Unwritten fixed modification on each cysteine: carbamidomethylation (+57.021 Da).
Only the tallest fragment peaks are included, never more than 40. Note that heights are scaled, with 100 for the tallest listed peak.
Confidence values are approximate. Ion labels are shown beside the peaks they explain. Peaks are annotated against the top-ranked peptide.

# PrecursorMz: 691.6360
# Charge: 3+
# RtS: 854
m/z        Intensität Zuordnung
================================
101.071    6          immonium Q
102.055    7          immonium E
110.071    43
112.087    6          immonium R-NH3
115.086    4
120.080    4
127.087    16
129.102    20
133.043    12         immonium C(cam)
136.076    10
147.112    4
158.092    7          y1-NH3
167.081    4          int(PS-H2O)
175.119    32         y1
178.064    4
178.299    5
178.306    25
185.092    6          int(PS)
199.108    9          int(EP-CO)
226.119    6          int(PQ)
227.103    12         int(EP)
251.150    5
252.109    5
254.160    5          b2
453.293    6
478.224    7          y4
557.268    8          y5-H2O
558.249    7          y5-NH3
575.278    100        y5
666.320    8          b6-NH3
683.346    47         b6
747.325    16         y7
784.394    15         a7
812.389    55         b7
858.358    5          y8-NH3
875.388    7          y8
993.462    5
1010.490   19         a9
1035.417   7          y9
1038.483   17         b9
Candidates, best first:
#1 RPQVSDEPECQGDPSTDR [99%]
Modified residues: only the fixed ones | Elemental formula: C81H129N27O35S | Error: -0.2 ppm | Share of listed intensity explained: 73% | Cleavages seen: 9 of 17 | Protein: Uncharacterized protein (O3P69_014824, A0AAW0TY24) | Organism: Scylla paramamosain | Observed mass: 2071.886 Da | Order not fixed by the main ion series: R1-P2, Q3-D6, P8-E9, G12-D13, S15-D17

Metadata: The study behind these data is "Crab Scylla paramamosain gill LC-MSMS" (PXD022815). Sample species: Scylla paramamosain. For digestion, trypsin was used. The mass spectrometer used was Orbitrap Fusion Lumos, with HCD as the fragmentation method.